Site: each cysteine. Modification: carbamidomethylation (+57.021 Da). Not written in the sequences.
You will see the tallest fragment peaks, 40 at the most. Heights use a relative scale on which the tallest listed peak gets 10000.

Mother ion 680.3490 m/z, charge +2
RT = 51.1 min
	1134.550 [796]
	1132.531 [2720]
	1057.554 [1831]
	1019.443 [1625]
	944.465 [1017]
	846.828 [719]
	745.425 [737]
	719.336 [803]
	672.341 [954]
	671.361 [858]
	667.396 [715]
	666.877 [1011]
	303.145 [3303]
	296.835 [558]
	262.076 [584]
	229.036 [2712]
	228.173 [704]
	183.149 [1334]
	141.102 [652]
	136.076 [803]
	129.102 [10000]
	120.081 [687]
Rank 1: KVIGQDSSEIHF (90%)
Mods: none
Molecular formula: C60H94N16O20
Calculated monoisotopic mass: 1358.6830 Da
Precursor error: +0.3 ppm
Explained intensity: 36%
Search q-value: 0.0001
From protein: Small ubiquitin-related modifier 1 (SUMO1, P63165)
Protein positions: 25-36
Protein's organism: Homo sapiens
Peak assignments:
- imm. F, 120.081
- b2, 228.173
- y2, 303.145
- y6, 719.336
- b9, 944.465
- y9, 1019.443
- b10, 1057.554
- y10, 1132.531

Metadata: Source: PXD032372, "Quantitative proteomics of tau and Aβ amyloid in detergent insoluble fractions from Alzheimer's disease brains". The sample was obtained from Homo sapiens. The sample: material: frontal cortex; clinical group: Alzheimer's disease. Digestion: Lys-N. For these measurements the instrument was Orbitrap Eclipse and fragmentation was done by HCD.